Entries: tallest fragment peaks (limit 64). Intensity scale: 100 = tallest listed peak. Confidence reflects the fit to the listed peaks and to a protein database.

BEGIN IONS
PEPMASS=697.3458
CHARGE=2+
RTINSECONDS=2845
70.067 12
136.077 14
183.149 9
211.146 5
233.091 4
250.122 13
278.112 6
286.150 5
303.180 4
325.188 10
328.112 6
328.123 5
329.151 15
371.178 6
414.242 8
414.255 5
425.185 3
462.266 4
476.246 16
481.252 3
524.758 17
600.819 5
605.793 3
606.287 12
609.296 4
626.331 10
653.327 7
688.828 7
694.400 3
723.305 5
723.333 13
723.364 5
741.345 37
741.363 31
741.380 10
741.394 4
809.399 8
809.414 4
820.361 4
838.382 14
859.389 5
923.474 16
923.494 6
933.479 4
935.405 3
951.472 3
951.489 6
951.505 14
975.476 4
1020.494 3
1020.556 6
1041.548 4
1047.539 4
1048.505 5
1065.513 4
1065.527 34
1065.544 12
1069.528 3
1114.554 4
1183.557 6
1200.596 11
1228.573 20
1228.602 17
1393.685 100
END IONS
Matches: {"REKPDDPLNYF": "99%"}
Monoisotopic mass: 1392.6674 Da; Backbone bonds with an ion: 7 of 10; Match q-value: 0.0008; From protein: NADH dehydrogenase [ubiquinone] 1 alpha subcomplex subunit 11 (NDUFA11, Q86Y39); Organism: Homo sapiens; Precursor neutral mass: 1392.677 Da; Order not fixed by the main ion series: R1-E2, P4-D5, P7-L8
Assignments: 70.067 = imm(P); 136.077 = imm(Y); 286.150 = b2+; 325.188 = int. PLN; 328.112 = int. PDD; 329.151 = y2+; 371.178 = b6++; 414.242 = b3+; 476.246 = b8++; 524.758 = b9-NH3++; 605.793 = b10-H2O++; 606.287 = b10-NH3++; 609.296 = b5-NH3+; 626.331 = b5+; 653.327 = y5+; 688.828 = p-NH3++; 723.333 = b6-H2O+; 741.345 = b6+; 923.494 = a8+; 933.479 = b8-H2O+; 951.489 = b8+; 1047.539 = b9-H2O+; 1048.505 = b9-NH3+; 1065.527 = b9+; 1200.596 = a10+; 1228.602 = b10+

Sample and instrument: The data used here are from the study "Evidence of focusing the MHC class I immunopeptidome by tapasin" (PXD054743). Sample source (organism): Homo sapiens. Non-denaturing cell lysis, MHC class I immunoaffinity purification with pan-HLA class I antibody W6/32, acid elution of peptides, fractionation into 9 peptide pools per line; DDA on a SCIEX TripleTOF 5600+. Recorded for this sample: strain: LCL 721.220; material: B-lymphoblast cell line; genotype: HLA-B*44:05 with tapasin; extract: MHC class I immunoaffinity purified peptides, acid eluted; fraction: 4. No protease was used to prepare these peptides. The experiment used TripleTOF 5600 as its mass spectrometer.